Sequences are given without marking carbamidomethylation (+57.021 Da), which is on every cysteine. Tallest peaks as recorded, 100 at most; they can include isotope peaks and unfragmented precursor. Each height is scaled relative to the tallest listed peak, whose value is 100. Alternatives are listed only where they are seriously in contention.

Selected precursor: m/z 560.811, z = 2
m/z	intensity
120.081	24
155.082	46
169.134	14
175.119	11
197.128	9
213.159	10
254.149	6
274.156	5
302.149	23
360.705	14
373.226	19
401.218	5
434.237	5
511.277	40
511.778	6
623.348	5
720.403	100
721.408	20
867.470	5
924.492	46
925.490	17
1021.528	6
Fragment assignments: 720.403 y6, 924.492 y8, 155.082 internal PG, 511.277 y9^2, 120.081 immonium F, 302.149 internal PGF, 721.408 y6 iso1, 373.226 a4, 925.490 y8 iso1, 360.705 y6^2, 169.134 a2, 175.119 y1, 197.128 b2, 254.149 b3, 511.778 y9^2 iso1, 867.470 y7, 434.237 y7^2, 623.348 y5, 401.218 b4
Suggested sequence: VPGFPSLTFR (prob. 0.99)
PTMs: none
Theoretical neutral mass: 1119.6077 Da
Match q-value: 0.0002
Taxon: Toxoplasma gondii
Measured neutral mass: 1119.607 Da

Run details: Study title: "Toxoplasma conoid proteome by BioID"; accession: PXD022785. The analysed material came from Toxoplasma gondii RH. The study sought to identify conoid-associated proteins in Toxoplasma gondii tachyzoites by proximity biotinylation (BioID). Three apical bait proteins (SAS6L, RNG2, MORN3) were fused to the biotin ligase BirA*, and streptavidin-enriched proteins were compared with those from the untagged parental line by label-free spectral counting. The sample: strain: RH Δku80 TATi; material: tachyzoites; treatment: biotin; dose: 150 µM; time: 24 h; medium: ED1 medium in human foreskin fibroblasts; extract: streptavidin pulldown. The digest was prepared with trypsin. Instrument | Q Exactive.